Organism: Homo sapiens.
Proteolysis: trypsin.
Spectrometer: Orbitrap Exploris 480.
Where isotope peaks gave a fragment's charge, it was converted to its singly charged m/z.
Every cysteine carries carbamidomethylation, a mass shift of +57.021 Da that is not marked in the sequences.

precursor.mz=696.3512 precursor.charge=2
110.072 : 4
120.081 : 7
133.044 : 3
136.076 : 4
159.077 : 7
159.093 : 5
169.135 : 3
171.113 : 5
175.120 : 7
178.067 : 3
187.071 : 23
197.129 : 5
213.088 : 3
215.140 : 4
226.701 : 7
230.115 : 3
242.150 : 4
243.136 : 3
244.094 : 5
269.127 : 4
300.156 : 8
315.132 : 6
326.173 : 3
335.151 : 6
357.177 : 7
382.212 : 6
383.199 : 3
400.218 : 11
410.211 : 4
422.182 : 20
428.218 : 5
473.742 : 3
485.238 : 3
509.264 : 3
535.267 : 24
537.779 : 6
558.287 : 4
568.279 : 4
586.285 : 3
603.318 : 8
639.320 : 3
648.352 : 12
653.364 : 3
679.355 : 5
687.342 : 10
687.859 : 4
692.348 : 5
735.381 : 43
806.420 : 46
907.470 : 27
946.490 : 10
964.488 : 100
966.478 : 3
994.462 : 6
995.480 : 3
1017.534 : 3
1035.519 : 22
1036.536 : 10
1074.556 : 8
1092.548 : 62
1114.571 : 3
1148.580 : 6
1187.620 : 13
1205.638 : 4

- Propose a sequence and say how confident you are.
  #1 GELGAGTASILSCR (confidence 99%)

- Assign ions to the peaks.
  133.044 (immonium C(cam)); 159.077 (a2); 171.113 (int LG); 175.120 (y1); 187.071 (b2); 215.140 (int EL-CO); 230.115 (int AGT); 242.150 (int LGA); 243.136 (int EL); 300.156 (b3); 335.151 (y2); 357.177 (b4); 400.218 (a5); 410.211 (b5-H2O); 422.182 (y3); 428.218 (b5); 473.742 (y9-H2O^2+); 485.238 (b6); 509.264 (y10-H2O^2+); 535.267 (y4); 537.779 (y11-H2O^2+); 558.287 (a7); 568.279 (b7-H2O); 586.285 (b7); 603.318 (y12^2+); 639.320 (b8-H2O); 648.352 (y5); 687.342 (precursor-H2O^2+); 735.381 (y6); 806.420 (y7); 907.470 (y8); 946.490 (y9-H2O); 964.488 (y9); 1035.519 (y10); 1092.548 (y11); 1187.620 (y12-H2O); 1205.638 (y12)

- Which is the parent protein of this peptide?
  Neuralized-like protein 4 (NEURL4, Q96JN8), residues 1435 to 1448.